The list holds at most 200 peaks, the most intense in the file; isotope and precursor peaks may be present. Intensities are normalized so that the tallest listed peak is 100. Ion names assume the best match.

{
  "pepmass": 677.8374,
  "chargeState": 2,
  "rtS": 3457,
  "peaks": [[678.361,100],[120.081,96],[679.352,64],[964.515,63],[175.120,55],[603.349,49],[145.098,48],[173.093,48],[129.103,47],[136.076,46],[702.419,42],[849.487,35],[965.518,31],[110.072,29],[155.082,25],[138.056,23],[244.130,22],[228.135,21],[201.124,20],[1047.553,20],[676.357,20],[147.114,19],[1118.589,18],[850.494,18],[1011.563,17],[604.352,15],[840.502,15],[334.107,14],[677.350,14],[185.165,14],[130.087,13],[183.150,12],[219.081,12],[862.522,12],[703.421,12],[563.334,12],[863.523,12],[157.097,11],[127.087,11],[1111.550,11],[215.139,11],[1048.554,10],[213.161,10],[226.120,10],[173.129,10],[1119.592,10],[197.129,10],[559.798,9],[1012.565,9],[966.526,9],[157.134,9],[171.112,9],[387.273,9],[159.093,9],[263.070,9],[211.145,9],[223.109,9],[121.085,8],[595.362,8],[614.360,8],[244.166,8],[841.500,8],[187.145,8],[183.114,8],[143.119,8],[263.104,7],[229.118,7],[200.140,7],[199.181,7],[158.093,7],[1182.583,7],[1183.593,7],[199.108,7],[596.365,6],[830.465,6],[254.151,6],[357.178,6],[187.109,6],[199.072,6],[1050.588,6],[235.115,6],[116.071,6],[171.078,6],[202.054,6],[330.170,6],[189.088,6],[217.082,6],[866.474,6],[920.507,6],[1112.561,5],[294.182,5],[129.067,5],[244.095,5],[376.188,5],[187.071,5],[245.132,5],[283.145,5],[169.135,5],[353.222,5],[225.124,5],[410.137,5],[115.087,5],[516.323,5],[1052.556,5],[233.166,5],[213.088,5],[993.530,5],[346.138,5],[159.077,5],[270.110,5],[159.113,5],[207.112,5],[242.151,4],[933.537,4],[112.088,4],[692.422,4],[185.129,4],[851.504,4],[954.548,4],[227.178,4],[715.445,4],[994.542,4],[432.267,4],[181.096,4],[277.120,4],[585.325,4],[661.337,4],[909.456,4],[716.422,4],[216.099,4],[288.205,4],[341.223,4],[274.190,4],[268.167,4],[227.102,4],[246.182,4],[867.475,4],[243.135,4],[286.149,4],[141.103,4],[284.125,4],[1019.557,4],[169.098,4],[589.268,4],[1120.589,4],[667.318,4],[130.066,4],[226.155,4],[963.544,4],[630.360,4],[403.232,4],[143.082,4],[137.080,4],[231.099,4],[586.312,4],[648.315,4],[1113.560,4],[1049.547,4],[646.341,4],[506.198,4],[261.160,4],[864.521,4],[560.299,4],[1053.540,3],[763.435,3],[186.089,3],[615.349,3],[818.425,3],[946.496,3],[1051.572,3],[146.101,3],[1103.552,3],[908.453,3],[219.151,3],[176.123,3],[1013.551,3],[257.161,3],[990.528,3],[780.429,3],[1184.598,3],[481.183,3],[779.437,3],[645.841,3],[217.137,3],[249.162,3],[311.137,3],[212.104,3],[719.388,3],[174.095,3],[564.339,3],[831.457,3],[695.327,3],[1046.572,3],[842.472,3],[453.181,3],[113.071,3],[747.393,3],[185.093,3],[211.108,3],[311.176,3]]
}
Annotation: 175.120: y1+ +R | 274.190: y2+ +V | 387.273: y3+ +L | 603.349: y5+ +SE | 702.419: y6+ +V | 849.487: y7+ +F | 964.515: y8+ +D | 1111.550: y9+ +M(+15.99) | 1182.583: y10+ +A | 173.093: b2+ +TA | 244.130: b3+ +A | 506.198: b5+ +M(+15.99)D | 158.093: y1-NH3+ | 257.161: y2-NH3+ | 946.496: y8-H2O+ | 1047.553: y9-CH4SO+ | 1118.589: y10-CH4SO+ | 155.082: b2-H2O+ | 226.120: b3-H2O+ | 589.268: b6-CH4SO+ | 145.098: a2+ | 645.841: p-CH4SO++ | 115.087: internal-AA-CO | 143.082: internal-AA | 159.113: internal-VS-CO | 169.098: internal-VS-H2O | 185.165: internal-LV-CO | 187.109: internal-VS | 189.088: internal-SE-CO | 199.072: internal-SE-H2O | 213.161: internal-LV | 215.139: internal-EL-CO | 217.082: internal-SE | 219.081: internal-AM(+15.99) | 225.124: internal-EL-H2O | 243.135: internal-EL | 263.070: internal-M(+15.99)D | 263.104: internal-DF | 330.170: internal-SEL | 334.107: internal-AM(+15.99)D | 410.137: internal-M(+15.99)DF | 112.088: imm(R-NH3) | 120.081: imm(F) | 121.085: imm(F) isotope | 146.101: a2+ isotope | 174.095: b2+ isotope | 176.123: y1+ isotope | 245.132: b3+ isotope | 604.352: y5+ isotope | 646.341: p-CH4SO++ isotope | 703.421: y6+ isotope | 850.494: y7+ isotope | 851.504: y7+ 2nd isotope | 965.518: y8+ isotope | 966.526: y8+ 2nd isotope | 1048.554: y9-CH4SO+ isotope | 1112.561: y9+ isotope | 1113.560: y9+ 2nd isotope | 1119.592: y10-CH4SO+ isotope | 1120.589: y10-CH4SO+ 2nd isotope | 1183.593: y10+ isotope | 1184.598: y10+ 2nd isotope
Best hit: TAAM(+15.99)DFVSELVR (confidence 99%)
Theoretical neutral mass: 1353.6599 Da
Mass error: +0.3 ppm
Explained intensity: 45%
Backbone bonds with an ion: 9 of 11
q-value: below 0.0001

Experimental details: Proteins were cut into peptides with trypsin. Note that fragmentation was by HCD.